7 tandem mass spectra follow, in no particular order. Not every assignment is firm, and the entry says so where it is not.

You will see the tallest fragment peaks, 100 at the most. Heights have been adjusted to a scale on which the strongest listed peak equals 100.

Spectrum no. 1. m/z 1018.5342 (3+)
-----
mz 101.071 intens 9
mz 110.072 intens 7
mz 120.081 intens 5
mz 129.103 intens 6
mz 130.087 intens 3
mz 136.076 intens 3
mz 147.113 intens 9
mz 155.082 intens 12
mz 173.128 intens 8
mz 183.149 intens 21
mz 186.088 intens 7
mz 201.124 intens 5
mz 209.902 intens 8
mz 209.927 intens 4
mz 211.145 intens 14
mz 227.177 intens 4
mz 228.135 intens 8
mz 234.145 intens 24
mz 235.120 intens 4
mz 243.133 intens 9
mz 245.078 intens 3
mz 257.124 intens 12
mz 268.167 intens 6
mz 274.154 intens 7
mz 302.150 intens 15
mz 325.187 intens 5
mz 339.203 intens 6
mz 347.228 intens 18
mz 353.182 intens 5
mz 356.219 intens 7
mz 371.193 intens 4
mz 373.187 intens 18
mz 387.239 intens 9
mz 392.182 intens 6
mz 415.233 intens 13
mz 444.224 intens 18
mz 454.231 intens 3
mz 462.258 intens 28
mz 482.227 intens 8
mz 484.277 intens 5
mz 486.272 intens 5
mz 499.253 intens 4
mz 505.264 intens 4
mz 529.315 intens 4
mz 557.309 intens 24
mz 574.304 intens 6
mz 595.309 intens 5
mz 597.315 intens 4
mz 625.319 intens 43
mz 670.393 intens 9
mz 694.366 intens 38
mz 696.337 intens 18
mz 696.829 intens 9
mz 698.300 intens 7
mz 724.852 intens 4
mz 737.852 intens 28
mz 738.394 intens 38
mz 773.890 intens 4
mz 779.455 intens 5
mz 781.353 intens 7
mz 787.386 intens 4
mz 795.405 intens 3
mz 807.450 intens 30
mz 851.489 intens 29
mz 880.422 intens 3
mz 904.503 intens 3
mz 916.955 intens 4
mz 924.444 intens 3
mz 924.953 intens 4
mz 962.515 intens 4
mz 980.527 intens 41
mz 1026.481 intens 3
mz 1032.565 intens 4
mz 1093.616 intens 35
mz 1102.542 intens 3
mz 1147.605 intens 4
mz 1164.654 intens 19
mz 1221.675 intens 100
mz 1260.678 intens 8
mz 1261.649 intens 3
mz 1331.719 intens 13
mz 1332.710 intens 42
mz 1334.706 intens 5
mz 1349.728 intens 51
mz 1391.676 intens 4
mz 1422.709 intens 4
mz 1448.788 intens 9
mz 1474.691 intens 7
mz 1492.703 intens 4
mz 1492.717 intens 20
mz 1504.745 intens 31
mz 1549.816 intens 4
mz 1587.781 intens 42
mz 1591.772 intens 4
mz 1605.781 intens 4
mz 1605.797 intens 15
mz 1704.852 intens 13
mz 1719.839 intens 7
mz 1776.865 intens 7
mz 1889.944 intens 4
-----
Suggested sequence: IPGFAAIHPLQDEDTVQGALELLYDLSK
Chance of being right: 99%
Formula: C139H217N33O44
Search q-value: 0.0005
Annotation:
101.071	imm. Q
110.072	imm. H
120.081	imm. F
129.103	y1-H2O
130.087	y1-NH3
136.076	imm. Y
147.113	y1
155.082	int. PG
173.128	int. TV-CO
183.149	a2
186.088	int. QG
201.124	int. TV
211.145	b2
227.177	int. LL
228.135	int. VQ
234.145	y2
235.120	int. HP
243.133	int. LE
245.078	int. DE
257.124	int. QGA
268.167	b3
302.150	int. PGF
339.203	int. PLQ
347.228	y3
356.219	int. LEL
371.193	int. GALE
373.187	int. PGFA
387.239	a4
392.182	int. LYD
415.233	b4
444.224	int. PGFAA
454.231	int. PLQD
462.258	y4
486.272	b5
505.264	int. LLYD
529.315	a6
557.309	b6
625.319	y5
670.393	b7
698.300	int. PLQDED
738.394	y6
779.455	a8
807.450	b8
851.489	y7
904.503	b9
916.955	b17²⁺
962.515	y8-H2O
980.527	y8
1093.616	y9
1164.654	y10
1221.675	y11
1260.678	b12
1331.719	y12-H2O
1332.710	y12-NH3
1349.728	y12
1448.788	y13
1504.745	b14
1587.781	b15-H2O
1605.797	b15
1704.852	b16
1776.865	y16-NH3
1889.944	b18

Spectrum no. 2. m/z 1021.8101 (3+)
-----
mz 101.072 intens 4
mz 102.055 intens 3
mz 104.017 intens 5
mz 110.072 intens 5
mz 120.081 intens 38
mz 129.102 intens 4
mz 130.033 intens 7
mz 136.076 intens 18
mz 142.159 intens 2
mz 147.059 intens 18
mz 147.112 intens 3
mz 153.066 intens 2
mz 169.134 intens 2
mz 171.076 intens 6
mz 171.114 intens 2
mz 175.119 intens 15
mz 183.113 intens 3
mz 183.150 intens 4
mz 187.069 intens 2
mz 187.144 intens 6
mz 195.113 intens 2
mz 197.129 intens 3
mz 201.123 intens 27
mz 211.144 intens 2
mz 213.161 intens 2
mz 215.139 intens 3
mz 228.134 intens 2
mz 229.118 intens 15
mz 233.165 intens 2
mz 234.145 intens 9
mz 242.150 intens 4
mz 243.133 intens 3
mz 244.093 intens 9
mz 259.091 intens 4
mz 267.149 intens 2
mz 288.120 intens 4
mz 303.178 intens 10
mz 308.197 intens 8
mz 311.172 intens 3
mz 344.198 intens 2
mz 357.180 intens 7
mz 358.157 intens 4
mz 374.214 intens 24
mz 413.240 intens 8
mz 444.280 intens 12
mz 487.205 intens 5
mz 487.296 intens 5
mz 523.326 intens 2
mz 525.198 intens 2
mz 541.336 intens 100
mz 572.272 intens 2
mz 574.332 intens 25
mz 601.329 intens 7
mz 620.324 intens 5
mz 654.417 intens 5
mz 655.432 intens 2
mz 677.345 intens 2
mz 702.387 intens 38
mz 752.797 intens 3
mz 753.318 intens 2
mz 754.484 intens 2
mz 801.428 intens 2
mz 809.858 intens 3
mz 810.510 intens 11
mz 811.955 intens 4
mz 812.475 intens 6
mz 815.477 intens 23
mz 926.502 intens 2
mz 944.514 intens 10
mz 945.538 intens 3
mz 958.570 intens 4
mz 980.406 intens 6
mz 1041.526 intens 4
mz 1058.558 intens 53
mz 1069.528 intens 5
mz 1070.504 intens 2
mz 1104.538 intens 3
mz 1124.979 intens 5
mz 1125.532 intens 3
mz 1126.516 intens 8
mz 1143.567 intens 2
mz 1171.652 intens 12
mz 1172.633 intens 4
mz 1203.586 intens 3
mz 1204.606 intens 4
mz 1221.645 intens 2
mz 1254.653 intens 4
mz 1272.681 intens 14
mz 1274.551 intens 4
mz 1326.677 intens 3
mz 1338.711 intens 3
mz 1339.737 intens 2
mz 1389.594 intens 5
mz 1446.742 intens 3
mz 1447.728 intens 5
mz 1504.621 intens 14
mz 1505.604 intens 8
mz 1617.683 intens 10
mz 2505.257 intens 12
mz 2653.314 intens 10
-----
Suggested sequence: DLEEC[+71.0371]YRFFDDLC[+71.0371]TINEIQSLAQR
Chance of being right: 90%
Annotation:
101.072	imm. Q
102.055	imm. E
120.081	imm. F
136.076	imm. Y
175.119	y1
187.144	int. TI-CO
197.129	int. TI-H2O
201.123	a2
215.139	int. TI
228.134	int. IN
229.118	b2
242.150	int. IQ
243.133	int. LE
244.093	int. NE
259.091	int. EE
303.178	y2
358.157	b3
374.214	y3
487.205	b4
487.296	y4
525.198	int. FFDD
574.332	y5
702.387	y6
752.797	b11²⁺
815.477	y7
926.502	y8-H2O
944.514	y8
980.406	b7
1041.526	y9-NH3
1058.558	y9
1124.979	b17²⁺
1171.652	y10
1272.681	y11
1274.551	b9
1389.594	b10
1446.742	y12
1504.621	b11
1617.683	b12

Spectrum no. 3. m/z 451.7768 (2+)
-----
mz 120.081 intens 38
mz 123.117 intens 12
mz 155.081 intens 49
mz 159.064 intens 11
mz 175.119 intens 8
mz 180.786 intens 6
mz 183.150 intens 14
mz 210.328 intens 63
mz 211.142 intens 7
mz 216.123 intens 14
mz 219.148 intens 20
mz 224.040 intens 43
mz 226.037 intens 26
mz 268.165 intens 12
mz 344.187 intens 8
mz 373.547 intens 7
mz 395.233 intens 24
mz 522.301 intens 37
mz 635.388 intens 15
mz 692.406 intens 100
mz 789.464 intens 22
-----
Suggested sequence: LPGISFLR
Chance of being right: 99%
Formula: C43H71N11O10
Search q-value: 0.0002
Annotation:
120.081	imm. F
155.081	int. PG
175.119	y1
183.150	a2
211.142	b2
268.165	b3
395.233	y7²⁺
522.301	y4
635.388	y5
692.406	y6
789.464	y7

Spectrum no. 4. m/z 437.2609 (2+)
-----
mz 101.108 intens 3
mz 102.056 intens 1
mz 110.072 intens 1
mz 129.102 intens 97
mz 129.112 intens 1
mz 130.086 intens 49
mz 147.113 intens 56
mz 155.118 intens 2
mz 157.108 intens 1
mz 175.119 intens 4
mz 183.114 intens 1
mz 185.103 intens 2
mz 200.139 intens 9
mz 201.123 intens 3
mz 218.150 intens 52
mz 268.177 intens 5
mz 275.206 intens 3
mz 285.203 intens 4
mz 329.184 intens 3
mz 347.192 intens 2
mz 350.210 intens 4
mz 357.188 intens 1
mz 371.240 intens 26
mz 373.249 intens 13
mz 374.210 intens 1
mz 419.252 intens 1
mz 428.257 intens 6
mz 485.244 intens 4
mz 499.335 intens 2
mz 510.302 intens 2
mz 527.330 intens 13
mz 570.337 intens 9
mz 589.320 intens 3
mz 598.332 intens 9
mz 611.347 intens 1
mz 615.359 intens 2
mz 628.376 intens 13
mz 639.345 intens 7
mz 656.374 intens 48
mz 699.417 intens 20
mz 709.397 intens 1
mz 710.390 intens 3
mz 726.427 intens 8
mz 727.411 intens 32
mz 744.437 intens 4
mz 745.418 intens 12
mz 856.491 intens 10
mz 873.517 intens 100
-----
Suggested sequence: KRLEEAK
Chance of being right: 99%
Formula: C37H68N12O12
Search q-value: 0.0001
Annotation:
101.108	a1
102.056	imm. E
129.102	y1-H2O
130.086	y1-NH3
147.113	y1
200.139	y2-H2O
201.123	y2-NH3
218.150	y2
268.177	b2-NH3
285.203	b2
329.184	y3-H2O
347.192	y3
428.257	prec-H2O²⁺
499.335	a4
510.302	b4-NH3
527.330	b4
589.320	y5
628.376	a5
639.345	b5-NH3
656.374	b5
699.417	a6
709.397	b6-H2O
710.390	b6-NH3
727.411	b6
745.418	y6
873.517	prec

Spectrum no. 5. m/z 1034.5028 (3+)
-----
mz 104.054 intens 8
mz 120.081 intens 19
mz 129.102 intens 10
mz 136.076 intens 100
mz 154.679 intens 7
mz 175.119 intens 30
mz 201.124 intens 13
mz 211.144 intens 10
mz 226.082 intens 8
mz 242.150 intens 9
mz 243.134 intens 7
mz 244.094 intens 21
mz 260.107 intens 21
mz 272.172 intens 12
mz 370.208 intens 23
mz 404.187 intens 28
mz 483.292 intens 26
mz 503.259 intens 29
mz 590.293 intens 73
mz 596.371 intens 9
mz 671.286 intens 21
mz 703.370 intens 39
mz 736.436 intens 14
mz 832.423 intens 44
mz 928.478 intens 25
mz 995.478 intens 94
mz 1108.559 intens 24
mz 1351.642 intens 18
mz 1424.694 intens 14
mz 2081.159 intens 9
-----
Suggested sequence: LAGQILGTPIDETDYYNELYELSVNDR
Chance of being right: 99%
Formula: C137H209N33O49
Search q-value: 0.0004
Annotation:
136.076	imm. Y
175.119	y1
201.124	int. LS
211.144	int. PI
226.082	int. NE-H2O
242.150	b3
243.134	int. EL
244.094	int. NE
370.208	b4
404.187	y3
483.292	b5
503.259	y4
590.293	y5
596.371	b6
671.286	int. PIDETD
703.370	y6
736.436	b8-H2O
832.423	y7
995.478	y8
1108.559	y9
1351.642	y11

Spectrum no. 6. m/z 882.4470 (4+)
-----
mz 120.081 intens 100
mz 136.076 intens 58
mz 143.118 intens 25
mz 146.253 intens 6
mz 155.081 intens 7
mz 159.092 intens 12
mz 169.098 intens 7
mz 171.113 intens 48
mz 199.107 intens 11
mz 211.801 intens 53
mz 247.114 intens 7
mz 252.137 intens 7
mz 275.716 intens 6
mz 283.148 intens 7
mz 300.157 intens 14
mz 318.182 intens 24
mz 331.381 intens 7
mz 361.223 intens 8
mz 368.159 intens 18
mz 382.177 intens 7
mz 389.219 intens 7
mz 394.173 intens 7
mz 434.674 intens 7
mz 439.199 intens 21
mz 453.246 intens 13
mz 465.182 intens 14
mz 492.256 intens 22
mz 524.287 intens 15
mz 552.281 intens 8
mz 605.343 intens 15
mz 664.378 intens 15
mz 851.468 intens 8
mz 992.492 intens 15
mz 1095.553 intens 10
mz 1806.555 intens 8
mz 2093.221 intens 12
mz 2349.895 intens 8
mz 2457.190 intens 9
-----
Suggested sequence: LGFYAPTAGQEASQIATHFALEKEDFVLPGYR
Chance of being right: 60%
Annotation:
120.081	imm. F
136.076	imm. Y
143.118	a2
155.081	int. PG
169.098	int. AP
171.113	b2
199.107	int. PT
318.182	b3
368.159	int. GFY
382.177	int. FYA
439.199	int. GFYA
492.256	y4
524.287	a5
552.281	b5
605.343	y5
851.468	y7
992.492	y27³⁺
1095.553	y9

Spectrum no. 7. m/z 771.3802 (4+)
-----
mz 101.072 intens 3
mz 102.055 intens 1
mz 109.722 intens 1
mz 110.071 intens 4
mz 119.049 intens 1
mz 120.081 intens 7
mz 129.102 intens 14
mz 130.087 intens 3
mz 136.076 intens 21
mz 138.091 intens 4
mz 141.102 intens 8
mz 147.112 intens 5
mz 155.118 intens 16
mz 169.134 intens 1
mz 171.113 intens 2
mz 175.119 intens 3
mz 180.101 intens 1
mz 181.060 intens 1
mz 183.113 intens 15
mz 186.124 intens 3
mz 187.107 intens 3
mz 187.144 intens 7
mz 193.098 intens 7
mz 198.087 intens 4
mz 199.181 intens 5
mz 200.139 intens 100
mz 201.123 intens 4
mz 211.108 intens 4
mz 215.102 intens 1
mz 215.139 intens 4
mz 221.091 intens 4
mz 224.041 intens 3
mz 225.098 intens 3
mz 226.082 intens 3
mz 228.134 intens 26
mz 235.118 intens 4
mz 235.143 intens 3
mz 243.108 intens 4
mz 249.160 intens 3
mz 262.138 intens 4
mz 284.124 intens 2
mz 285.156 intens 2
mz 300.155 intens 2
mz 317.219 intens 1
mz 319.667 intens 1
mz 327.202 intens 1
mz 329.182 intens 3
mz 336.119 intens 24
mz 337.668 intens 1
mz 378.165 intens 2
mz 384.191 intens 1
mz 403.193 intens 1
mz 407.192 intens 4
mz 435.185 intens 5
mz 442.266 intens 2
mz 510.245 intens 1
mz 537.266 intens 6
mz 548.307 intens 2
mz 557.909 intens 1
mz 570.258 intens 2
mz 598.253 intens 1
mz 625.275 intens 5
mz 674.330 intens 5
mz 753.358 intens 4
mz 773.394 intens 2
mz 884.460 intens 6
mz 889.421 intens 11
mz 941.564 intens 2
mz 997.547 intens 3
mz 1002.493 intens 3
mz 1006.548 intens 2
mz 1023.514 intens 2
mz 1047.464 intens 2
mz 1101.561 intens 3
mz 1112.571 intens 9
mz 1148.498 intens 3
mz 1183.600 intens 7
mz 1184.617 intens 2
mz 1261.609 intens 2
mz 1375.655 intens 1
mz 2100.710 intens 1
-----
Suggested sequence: NIGYDVYLTSSKDQDSLADIIPHFQDK
Chance of being right: 90%
Formula: C137H208N34O47
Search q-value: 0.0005
Annotation:
101.072	imm. Q
110.071	imm. H
120.081	imm. F
129.102	y1-H2O
130.087	y1-NH3
136.076	imm. Y
147.112	y1
171.113	int. IG
183.113	int. SL-H2O
187.107	int. DV-CO
187.144	int. LT-CO
193.098	int. GY-CO
200.139	a2
201.123	int. SL
211.108	b2-NH3
215.102	int. DV
215.139	int. LT
221.091	int. GY
228.134	b2
235.118	int. PH
262.138	y2
285.156	b3
300.155	int. LAD
336.119	int. GYD
337.668	y5²⁺
378.165	int. YDV
435.185	int. GYDV
510.245	int. PHFQ
537.266	y4
625.275	int. PHFQD
674.330	y5
753.358	y6-H2O
884.460	y7
997.547	y8
1112.571	y9
1183.600	y10

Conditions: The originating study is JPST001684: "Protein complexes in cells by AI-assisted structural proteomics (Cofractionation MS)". Source organism: Bacillus subtilis subsp. subtilis str. 168. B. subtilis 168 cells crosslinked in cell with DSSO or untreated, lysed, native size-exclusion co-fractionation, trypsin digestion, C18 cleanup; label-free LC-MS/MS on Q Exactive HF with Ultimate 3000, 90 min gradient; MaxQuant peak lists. Proteins were cut into peptides with trypsin.